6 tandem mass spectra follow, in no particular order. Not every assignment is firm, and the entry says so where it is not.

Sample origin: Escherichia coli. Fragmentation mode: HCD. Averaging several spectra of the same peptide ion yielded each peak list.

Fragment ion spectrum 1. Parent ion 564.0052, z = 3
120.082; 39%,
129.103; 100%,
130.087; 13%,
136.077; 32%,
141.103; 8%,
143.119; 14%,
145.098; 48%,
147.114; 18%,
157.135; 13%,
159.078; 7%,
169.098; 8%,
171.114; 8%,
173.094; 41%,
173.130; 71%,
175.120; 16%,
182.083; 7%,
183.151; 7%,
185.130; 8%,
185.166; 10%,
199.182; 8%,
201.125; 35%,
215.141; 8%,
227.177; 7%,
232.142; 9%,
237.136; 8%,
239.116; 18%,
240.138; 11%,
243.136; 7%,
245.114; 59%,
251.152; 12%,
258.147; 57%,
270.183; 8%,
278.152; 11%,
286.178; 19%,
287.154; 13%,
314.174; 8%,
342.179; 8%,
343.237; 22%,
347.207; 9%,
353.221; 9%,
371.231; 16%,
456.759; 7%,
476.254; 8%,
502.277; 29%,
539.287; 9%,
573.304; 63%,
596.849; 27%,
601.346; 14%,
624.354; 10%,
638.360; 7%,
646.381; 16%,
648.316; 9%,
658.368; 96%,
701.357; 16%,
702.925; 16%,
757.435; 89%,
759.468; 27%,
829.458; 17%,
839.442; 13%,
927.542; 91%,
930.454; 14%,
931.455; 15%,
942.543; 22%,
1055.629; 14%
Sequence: TALLVHLLKQPEATR
P(correct): 99%
Explained intensity: 27%; Taxon: Escherichia coli
Peak annotations: 175.120 is y1 | 347.207 is y3 | 476.254 is y4 | 573.304 is y5 | 287.154 is y5^2+ | 701.357 is y6 | 829.458 is y7 | 942.543 is y8 | 1055.629 is y9 | 596.849 is y10^2+ | 646.381 is y11^2+ | 702.925 is y12^2+ | 759.468 is y13^2+ | 173.094 is b2 | 286.178 is b3 | 278.152 is y5-H2O^2+ | 342.179 is y6-H2O^2+ | 145.098 is a2

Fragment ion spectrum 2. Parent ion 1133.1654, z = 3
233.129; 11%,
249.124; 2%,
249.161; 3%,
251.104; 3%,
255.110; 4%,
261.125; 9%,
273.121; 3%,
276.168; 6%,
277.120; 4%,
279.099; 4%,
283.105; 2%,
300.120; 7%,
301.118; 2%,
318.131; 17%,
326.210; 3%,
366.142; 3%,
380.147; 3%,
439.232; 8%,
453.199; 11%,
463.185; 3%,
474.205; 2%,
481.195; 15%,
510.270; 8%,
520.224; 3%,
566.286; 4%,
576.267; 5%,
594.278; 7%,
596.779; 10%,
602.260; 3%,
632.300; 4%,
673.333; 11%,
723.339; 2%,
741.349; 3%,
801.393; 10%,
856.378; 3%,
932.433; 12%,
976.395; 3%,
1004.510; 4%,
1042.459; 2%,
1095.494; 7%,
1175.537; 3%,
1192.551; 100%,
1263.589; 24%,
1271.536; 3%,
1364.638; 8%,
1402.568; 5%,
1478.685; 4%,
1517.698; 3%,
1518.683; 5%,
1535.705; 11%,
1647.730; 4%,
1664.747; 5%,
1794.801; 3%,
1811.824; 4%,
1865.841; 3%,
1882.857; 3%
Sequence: TTDYIFDWDNMLAFEGNTAPYMQYAYTR
P(correct): 99%
Explained intensity: 95%; Taxon: Escherichia coli
Peak annotations: 276.168 is y2 | 439.232 is y3 | 510.270 is y4 | 673.333 is y5 | 801.393 is y6 | 932.433 is y7 | 1095.494 is y8 | 1192.551 is y9 | 596.779 is y9^2+ | 1263.589 is y10 | 632.300 is y10^2+ | 1364.638 is y11 | 1478.685 is y12 | 1535.705 is y13 | 1664.747 is y14 | 1811.824 is y15 | 1882.857 is y16 | 318.131 is b3 | 481.195 is b4 | 594.278 is b5 | 741.349 is b6 | 856.378 is b7 | 1042.459 is b8 | 1271.536 is b10 | 1402.568 is b11 | 1517.698 is y13-H2O | 1518.683 is y13-NH3 | 1647.730 is y14-NH3 | 1794.801 is y15-NH3 | 1865.841 is y16-NH3 | 300.120 is b3-H2O | 463.185 is b4-H2O | 576.267 is b5-H2O | 723.339 is b6-H2O | 453.199 is a4 | 566.286 is a5 | 233.129 is internal PY-CO | 249.124 is internal FE-CO | 251.104 is internal DY-CO | 255.110 is internal GNT-H2O | 261.125 is internal PY | 273.121 is internal GNT | 277.120 is internal FE | 279.099 is internal DY | 283.105 is internal EGN-H2O | 301.118 is internal EGN | 380.147 is internal TDY | 474.205 is internal DNML | 520.224 is internal PYMQ

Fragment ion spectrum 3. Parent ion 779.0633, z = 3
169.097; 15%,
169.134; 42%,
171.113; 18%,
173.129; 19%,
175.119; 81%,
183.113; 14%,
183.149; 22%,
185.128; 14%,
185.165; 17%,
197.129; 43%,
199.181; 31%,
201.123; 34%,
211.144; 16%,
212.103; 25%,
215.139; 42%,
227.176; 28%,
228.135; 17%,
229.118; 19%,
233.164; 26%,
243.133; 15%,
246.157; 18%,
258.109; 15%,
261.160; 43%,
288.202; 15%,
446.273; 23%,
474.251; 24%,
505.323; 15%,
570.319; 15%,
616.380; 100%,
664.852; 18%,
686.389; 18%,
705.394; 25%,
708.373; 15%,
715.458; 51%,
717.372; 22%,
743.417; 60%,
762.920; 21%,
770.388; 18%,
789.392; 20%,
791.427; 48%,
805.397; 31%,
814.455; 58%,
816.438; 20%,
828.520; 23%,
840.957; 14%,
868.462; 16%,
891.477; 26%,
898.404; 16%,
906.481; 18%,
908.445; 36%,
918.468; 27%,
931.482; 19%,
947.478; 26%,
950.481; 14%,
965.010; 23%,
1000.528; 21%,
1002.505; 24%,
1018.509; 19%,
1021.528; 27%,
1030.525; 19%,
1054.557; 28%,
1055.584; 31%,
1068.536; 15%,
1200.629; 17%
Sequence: TMAM(ox)IQLLLGNMGMAGGGVNALR
P(correct): 45%
Not ruled out: TM(ox)AMIQLLLGNMGMAGGGVNALR, 35%; TMAMIQLLLGNMGM(ox)AGGGVNALR, 5%
Peak annotations for the first candidate: 175.119 is y1 | 288.202 is y2 | 686.389 is y7 | 743.417 is y8 | 814.455 is y9 | 1002.505 is y11 | 805.397 is b7 | 918.468 is b8

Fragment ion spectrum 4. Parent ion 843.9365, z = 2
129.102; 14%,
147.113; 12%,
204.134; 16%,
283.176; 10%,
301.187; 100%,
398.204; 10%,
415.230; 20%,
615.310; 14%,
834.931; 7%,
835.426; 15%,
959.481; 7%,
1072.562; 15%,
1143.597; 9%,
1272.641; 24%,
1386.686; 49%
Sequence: SREKTEEVIAENPGK
P(correct): 99%
Explained intensity: 100%; Taxon: Escherichia coli
Peak annotations: 147.113 is y1 | 204.134 is y2 | 301.187 is y3 | 415.230 is y4 | 615.310 is y6 | 959.481 is b8 | 1072.562 is b9 | 1143.597 is b10 | 1272.641 is b11 | 1386.686 is b12 | 129.102 is y1-H2O | 283.176 is y3-H2O | 398.204 is y4-NH3 | 834.931 is precursor-H2O^2+ | 835.426 is precursor-NH3^2+

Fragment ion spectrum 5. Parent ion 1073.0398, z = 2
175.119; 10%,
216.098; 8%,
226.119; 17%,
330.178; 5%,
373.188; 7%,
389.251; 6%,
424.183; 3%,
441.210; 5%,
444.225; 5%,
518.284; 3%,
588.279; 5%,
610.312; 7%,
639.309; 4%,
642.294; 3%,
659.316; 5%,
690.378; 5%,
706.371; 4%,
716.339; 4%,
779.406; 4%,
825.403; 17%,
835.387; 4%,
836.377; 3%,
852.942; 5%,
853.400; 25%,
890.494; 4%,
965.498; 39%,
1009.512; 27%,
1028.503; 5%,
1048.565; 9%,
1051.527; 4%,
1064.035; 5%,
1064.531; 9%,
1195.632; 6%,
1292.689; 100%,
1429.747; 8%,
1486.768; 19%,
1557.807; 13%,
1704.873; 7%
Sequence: TNPQFAGHPFGTTVTAETLR
P(correct): 99%
Explained intensity: 87%; Taxon: Escherichia coli
Peak annotations: 175.119 is y1 | 389.251 is y3 | 690.378 is y6 | 890.494 is y8 | 1048.565 is y10 | 1195.632 is y11 | 1292.689 is y12 | 1429.747 is y13 | 1486.768 is y14 | 1557.807 is y15 | 779.406 is y15^2+ | 1704.873 is y16 | 852.942 is y16^2+ | 965.498 is y18^2+ | 216.098 is b2 | 441.210 is b4 | 588.279 is b5 | 659.316 is b6 | 716.339 is b7 | 853.400 is b8 | 706.371 is y13-H2O^2+ | 424.183 is b4-NH3 | 642.294 is b6-NH3 | 835.387 is b8-H2O | 836.377 is b8-NH3 | 825.403 is a8 | 1064.035 is precursor-H2O^2+ | 1064.531 is precursor-NH3^2+ | 226.119 is internal PQ | 373.188 is internal PQF | 444.225 is internal PQFA

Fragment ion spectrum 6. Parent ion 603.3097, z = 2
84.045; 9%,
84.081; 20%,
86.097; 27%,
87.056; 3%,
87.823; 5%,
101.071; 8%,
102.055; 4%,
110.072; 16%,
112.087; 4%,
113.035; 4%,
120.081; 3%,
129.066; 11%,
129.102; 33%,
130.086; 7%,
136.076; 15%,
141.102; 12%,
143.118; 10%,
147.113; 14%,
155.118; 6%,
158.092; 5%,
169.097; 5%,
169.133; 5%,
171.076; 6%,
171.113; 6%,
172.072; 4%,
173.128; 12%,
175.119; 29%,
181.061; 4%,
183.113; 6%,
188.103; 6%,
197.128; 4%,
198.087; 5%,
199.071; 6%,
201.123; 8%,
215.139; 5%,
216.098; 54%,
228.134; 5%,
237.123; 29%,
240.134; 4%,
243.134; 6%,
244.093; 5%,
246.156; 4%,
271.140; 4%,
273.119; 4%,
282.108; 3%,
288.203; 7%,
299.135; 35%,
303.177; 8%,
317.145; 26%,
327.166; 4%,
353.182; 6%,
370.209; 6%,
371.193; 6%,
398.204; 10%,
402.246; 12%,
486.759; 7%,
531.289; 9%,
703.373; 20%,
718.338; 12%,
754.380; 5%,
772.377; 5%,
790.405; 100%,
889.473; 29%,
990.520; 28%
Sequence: TNTVSTAEVGAR
P(correct): 99%
Explained intensity: 59%; Taxon: Escherichia coli
Peak annotations: 175.119 is y1 | 246.156 is y2 | 303.177 is y3 | 402.246 is y4 | 531.289 is y5 | 703.373 is y7 | 790.405 is y8 | 889.473 is y9 | 990.520 is y10 | 216.098 is b2 | 317.145 is b3 | 158.092 is y1-NH3 | 486.759 is y10-H2O^2+ | 198.087 is b2-H2O | 199.071 is b2-NH3 | 299.135 is b3-H2O | 398.204 is b4-H2O | 188.103 is a2 | 101.071 is internal GA-CO | 129.066 is internal GA | 173.128 is internal TV-CO | 183.113 is internal TV-H2O | 201.123 is internal TV | 228.134 is internal VGA | 84.045 is Imm-E-H2O | 87.056 is Imm-N | 102.055 is Imm-E | 112.087 is Imm-R-NH3